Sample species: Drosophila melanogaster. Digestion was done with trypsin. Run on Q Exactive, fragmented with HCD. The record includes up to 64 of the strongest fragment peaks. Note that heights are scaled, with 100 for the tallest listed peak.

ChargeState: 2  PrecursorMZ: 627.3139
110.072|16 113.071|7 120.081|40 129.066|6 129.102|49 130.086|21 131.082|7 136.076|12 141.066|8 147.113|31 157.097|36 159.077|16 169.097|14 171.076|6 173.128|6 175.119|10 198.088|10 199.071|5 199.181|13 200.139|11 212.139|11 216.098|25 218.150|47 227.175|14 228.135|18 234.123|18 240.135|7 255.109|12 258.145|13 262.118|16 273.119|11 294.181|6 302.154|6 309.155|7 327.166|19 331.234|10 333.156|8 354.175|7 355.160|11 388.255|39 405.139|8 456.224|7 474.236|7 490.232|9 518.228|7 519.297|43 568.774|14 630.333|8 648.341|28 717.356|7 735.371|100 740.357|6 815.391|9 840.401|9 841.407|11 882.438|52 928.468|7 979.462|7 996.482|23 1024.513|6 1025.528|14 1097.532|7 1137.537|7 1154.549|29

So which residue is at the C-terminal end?
K (lysine).

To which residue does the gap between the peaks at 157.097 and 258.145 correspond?
Gap of 101.048 observed, consistent with residue mass 101.048 for threonine (T).

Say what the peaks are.
y1	147.11
y2	218.15
y3	331.23
y4	388.26
y5	519.30
y6	648.34
y7	735.37
y8	882.44
y9	996.48
y10	1097.53
y11	1154.55
b2	157.10
b3	258.15
y1-NH3	130.09
y2-H2O	200.14
y6-H2O	630.33
y7-H2O	717.36
y9-NH3	979.46
y9-NH3++	490.23
y11-H2O++	568.77
b3-H2O	240.14
b4-H2O	354.18
b4-NH3	355.16
a2	129.10
internal-GT-CO	131.08
internal-GT-H2O	141.07
internal-GT	159.08
internal-TN-H2O	198.09
internal-TN	216.10
internal-NF-CO	234.12
internal-GTN-H2O	255.11
internal-NF	262.12
internal-GTN	273.12
internal-MGL	302.15
immonium F	120.08

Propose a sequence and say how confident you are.
#1 VGTNFSEMGLAK [very strong, 99%]